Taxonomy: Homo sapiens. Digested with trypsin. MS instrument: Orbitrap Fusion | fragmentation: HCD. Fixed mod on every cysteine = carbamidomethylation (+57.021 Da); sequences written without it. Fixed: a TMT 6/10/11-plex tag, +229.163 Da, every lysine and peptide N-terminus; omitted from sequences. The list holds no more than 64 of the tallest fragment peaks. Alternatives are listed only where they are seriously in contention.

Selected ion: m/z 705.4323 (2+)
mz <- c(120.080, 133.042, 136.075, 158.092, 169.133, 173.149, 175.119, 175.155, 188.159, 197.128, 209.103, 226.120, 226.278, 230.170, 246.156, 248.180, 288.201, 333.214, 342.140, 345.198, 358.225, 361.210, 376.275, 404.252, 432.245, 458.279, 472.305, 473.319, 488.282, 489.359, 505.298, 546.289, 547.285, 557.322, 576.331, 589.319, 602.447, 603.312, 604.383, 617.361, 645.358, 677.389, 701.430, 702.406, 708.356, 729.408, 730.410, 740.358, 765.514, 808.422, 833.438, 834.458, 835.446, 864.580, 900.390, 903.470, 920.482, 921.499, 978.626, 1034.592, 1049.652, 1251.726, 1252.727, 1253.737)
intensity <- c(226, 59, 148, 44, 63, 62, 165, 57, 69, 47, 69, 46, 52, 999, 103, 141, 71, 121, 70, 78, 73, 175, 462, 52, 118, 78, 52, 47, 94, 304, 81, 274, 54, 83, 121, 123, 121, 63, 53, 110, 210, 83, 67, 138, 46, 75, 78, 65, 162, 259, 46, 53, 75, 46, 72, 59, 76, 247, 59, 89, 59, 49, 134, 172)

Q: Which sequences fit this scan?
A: MANVYLIK
Confidence in the match: 0.99

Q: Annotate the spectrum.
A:
* 136.075 = immonium Y
* 230.170 = intact tag
* 333.214 = a1
* 361.210 = b1
* 376.275 = y1
* 404.252 = a2
* 432.245 = b2
* 489.359 = y2
* 546.289 = b3
* 602.447 = y3
* 617.361 = a4
* 645.358 = b4
* 765.514 = y4
* 808.422 = b5
* 864.580 = y5
* 921.499 = b6
* 978.626 = y6
* 1034.592 = b7
* 1049.652 = y7

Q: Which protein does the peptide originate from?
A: Procollagen-lysine,2-oxoglutarate 5-dioxygenase 2 (PLOD2, O00469), residues 461 to 468.

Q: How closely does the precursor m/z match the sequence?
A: With a calculated m/z of 705.4332, the error comes to -1.2 ppm.